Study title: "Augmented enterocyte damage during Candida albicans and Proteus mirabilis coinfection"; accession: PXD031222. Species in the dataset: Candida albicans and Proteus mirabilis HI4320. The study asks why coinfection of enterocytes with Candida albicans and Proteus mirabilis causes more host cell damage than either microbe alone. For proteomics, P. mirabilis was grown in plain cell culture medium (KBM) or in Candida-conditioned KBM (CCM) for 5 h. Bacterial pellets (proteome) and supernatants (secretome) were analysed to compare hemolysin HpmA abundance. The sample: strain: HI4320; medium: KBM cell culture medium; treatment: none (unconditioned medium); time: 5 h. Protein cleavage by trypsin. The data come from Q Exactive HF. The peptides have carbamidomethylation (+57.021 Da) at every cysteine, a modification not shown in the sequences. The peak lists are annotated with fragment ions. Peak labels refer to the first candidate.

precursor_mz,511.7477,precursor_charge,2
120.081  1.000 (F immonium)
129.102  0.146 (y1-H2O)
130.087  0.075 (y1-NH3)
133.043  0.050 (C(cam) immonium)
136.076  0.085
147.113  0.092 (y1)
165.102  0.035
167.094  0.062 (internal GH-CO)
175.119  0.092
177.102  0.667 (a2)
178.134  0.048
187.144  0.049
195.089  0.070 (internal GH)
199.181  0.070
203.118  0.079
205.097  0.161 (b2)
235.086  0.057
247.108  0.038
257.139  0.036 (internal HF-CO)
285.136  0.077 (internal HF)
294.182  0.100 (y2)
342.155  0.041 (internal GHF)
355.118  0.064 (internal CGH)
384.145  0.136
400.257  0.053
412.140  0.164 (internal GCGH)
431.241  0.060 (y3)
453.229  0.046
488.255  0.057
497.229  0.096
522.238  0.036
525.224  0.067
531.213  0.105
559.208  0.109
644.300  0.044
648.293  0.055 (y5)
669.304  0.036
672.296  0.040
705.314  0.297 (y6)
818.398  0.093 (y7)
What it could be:
#1 GFLGCGHFK (confident)
Mods: only the fixed ones
Formula: C47H67N13O11S
Calculated mass: 1021.4804 Da
Protein match: Uracil-DNA glycosylase (ung, B4F058)
Position in protein: 196-204
Organism: Proteus mirabilis
Measured neutral mass: 1021.481 Da